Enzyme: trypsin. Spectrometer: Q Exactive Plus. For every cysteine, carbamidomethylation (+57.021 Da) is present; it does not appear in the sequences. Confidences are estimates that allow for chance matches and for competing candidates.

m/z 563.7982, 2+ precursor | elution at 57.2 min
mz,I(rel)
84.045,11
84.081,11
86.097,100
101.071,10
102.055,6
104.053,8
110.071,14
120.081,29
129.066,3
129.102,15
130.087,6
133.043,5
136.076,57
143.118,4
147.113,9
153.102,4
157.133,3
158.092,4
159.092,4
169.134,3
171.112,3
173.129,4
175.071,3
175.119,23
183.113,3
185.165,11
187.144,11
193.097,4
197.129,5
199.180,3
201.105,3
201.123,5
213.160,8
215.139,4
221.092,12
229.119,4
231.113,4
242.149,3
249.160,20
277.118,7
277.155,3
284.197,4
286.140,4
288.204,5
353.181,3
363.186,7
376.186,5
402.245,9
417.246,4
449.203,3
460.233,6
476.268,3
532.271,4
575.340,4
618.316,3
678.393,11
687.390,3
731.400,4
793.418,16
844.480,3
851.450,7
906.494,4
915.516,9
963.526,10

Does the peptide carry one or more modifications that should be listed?
Modifications to report: none.

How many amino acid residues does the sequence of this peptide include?
Its length is 10 residues.

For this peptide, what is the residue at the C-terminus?
R = arginine.

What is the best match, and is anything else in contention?
YGLDLYGGLR
Match probability: 0.99
Next best: none

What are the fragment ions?
86.097: Imm-L/I
136.076: Imm-Y
175.119: y(1)
249.160: internal LY-CO
793.418: y(7)
221.092: b(2)
678.393: y(6)
963.526: y(9)
402.245: y(4)
201.123: internal LD-CO
288.204: y(2)
158.092: y(1)-NH3
143.118: internal GL-CO
286.140: internal GLD
193.097: a(2)
229.119: internal LD
171.112: internal GL
449.203: b(4)
277.155: internal LY

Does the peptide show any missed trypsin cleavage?
None.

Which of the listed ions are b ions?
b2 and b4.

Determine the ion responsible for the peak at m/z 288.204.
That peak, m/z 288.204, is y(2): the last 2 residues (LR), charge 1+.